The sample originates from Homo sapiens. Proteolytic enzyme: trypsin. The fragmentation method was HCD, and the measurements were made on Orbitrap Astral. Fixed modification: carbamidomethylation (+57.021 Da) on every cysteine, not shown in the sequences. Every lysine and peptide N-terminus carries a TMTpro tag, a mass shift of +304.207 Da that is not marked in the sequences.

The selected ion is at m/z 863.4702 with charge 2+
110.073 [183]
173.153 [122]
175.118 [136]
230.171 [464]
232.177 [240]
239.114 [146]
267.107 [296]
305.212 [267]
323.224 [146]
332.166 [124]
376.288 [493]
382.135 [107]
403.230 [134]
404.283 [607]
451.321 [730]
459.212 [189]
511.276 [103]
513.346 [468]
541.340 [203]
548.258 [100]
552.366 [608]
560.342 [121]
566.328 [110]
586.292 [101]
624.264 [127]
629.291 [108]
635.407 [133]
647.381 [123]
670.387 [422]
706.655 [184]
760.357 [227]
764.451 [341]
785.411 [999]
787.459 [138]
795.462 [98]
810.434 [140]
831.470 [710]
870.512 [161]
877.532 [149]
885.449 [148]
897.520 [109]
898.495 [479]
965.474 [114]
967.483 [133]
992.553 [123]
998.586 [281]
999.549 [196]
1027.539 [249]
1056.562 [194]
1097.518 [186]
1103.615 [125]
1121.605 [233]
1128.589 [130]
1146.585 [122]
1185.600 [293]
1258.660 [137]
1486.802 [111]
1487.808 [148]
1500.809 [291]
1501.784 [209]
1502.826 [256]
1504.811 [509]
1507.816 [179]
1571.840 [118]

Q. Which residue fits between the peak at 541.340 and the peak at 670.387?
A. Gap 129.047: glutamate (E), residue mass 129.043.

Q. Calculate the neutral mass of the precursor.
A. Taking the proton mass 1.00728 off the m/z and then multiplying by 2 gives 1724.926 Da.

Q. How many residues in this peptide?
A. It contains 9 residues.

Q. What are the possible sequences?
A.
* VHEDIEM[+15.9949]TK 99%

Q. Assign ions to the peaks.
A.
110.073  immonium H
305.212  tag ion
376.288  a1
382.135  internal HED
404.283  b1
451.321  y1
513.346  a2
541.340  b2
552.366  y2
635.407  y3-CH4SO
670.387  b3
764.451  y4-CH4SO
785.411  b4
810.434  y4-H2O
831.470  p-CH4SO++
877.532  y5-CH4SO
898.495  b5
992.553  y6-CH4SO
999.549  a6
1027.539  b6
1056.562  y6
1121.605  y7-CH4SO
1185.600  y7
1258.660  y8-CH4SO

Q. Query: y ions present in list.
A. y1, y2, y6 and y7.

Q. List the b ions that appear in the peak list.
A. b1, b2, b3, b4, b5 and b6.

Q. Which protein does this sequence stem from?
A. Excitatory amino acid transporter 2 (SLC1A2, P43004), residues 510 to 518.